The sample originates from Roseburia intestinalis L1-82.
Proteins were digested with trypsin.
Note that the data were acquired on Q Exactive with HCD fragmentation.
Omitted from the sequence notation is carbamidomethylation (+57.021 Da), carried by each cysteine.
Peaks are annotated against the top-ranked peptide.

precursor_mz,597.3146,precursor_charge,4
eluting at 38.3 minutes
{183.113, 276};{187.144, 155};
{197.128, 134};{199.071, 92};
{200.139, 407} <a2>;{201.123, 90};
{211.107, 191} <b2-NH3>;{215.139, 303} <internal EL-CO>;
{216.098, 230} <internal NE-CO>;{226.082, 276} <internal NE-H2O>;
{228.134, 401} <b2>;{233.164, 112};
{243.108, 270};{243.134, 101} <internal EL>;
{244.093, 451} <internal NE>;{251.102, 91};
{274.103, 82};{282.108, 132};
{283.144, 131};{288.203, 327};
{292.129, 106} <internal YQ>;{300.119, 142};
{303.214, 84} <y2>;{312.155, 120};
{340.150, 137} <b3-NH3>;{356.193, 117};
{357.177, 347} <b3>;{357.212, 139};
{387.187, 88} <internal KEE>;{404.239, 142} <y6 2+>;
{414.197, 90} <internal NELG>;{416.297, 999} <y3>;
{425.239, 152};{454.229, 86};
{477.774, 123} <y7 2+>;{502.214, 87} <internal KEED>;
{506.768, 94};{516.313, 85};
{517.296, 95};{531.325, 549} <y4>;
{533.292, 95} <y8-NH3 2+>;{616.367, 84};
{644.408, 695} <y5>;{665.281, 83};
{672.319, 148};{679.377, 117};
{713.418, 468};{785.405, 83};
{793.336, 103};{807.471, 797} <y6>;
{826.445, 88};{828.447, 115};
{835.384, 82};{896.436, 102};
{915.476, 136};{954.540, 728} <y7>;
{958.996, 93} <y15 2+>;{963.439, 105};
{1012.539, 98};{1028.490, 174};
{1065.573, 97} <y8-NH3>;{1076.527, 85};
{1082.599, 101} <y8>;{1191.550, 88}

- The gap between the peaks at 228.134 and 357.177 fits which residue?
  The gap equals 129.043 and corresponds to glutamate (E), which has a residue mass of 129.043.

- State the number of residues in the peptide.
  It has 19 residues.

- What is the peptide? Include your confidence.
  INELGLKEEDYQFYLDLRK, 99%

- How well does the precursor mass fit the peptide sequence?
  Calculated m/z: 597.3127; error: +3.2 ppm.